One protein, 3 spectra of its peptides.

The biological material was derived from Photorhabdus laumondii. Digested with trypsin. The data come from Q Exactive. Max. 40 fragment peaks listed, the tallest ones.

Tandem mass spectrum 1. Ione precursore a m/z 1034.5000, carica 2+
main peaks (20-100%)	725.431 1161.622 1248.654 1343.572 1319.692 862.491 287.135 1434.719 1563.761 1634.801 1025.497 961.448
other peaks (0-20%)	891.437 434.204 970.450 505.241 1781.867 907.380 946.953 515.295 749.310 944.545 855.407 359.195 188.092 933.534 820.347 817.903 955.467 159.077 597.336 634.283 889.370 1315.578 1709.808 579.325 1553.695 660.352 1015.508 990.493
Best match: SAQFAEDASPMAHPIRPDK - confident, 99%
Matched peaks: 159.08 is b_2, 287.14 is b_3, 359.20 is y_3, 434.20 is b_4, 505.24 is b_5, 515.30 is y_4, 579.33 is int. PIRPD, 634.28 is b_6, 660.35 is y_12++, 725.43 is y_6, 749.31 is b_7, 817.90 is y_15++, 820.35 is b_8, 855.41 is b_16++, 862.49 is y_7, 889.37 is b_9-H2O, 891.44 is y_16++, 907.38 is b_9, 933.53 is y_8, 946.95 is y_17-NH3++, 955.47 is y_17++, 961.45 is b_18++, 1025.50 is p-H2O++, 1161.62 is y_10, 1248.65 is y_11, 1315.58 is a_13, 1319.69 is y_12, 1343.57 is b_13, 1434.72 is y_13, 1553.70 is b_15, 1563.76 is y_14, 1634.80 is y_15, 1709.81 is b_16, 1781.87 is y_16

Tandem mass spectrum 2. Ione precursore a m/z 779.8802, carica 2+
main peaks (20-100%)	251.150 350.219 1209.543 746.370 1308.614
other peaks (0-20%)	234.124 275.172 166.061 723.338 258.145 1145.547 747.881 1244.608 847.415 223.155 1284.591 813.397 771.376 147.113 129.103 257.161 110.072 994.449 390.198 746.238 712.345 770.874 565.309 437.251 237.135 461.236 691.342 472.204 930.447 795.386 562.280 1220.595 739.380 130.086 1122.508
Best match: LHVSQM[+15.9949]TPSTADQK - confident, 99%
Matched peaks: 110.07 is Imm-H, 129.10 is y_1-H2O, 130.09 is y_1-NH3, 147.11 is y_1, 223.16 is a_2, 237.14 is int. HV, 251.15 is b_2, 257.16 is y_2-H2O, 258.15 is y_2-NH3, 275.17 is y_2, 350.22 is b_3, 390.20 is y_3, 437.25 is b_4, 461.24 is y_4, 472.20 is int. PSTAD, 562.28 is y_5, 565.31 is b_5, 691.34 is y_13-CH4SO++, 712.35 is b_6, 723.34 is y_13++, 746.37 is y_7, 747.88 is p-CH4SO++, 770.87 is p-H2O++, 771.38 is p-H2O++ 13C, 795.39 is b_7-H2O, 813.40 is b_7, 847.42 is y_8, 930.45 is y_9-CH4SO, 994.45 is y_9, 1122.51 is y_10, 1145.55 is y_11-CH4SO, 1209.54 is y_11, 1220.60 is b_12-CH4SO, 1244.61 is y_12-CH4SO, 1284.59 is b_12, 1308.61 is y_12

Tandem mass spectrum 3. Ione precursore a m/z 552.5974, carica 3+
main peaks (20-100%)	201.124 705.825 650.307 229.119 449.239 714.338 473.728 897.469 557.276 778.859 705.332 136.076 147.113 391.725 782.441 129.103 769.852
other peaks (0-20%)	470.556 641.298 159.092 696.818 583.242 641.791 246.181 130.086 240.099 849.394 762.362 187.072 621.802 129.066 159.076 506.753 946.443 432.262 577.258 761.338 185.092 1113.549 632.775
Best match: VEQGETDDGRHWVK - confident, 99%
Matched peaks: 129.10 is y_1-H2O, 130.09 is y_1-NH3, 147.11 is y_1, 159.08 is int. GE-CO, 159.09 is Imm-W, 187.07 is int. GE, 201.12 is a_2, 229.12 is b_2, 246.18 is y_2, 391.73 is y_6++, 432.26 is y_3, 449.24 is y_7++, 506.75 is y_8++, 557.28 is y_9++, 621.80 is y_10++, 641.30 is y_11-H2O++, 641.79 is y_11-NH3++, 650.31 is y_11++, 705.33 is y_12-H2O++, 714.34 is y_12++, 769.85 is y_13-H2O++, 778.86 is y_13++, 782.44 is y_6, 897.47 is y_7, 1113.55 is y_9

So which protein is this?
Aminopeptidase N (pepN, A0A6L9JHA6).

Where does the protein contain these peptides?
VEQGETDDGRHWVK (162-175), SAQFAEDASPMAHPIRPDK (350-368), LHVSQMTPSTADQK (463-476).

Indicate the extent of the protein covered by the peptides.
47 of 870 amino acid residues (5%).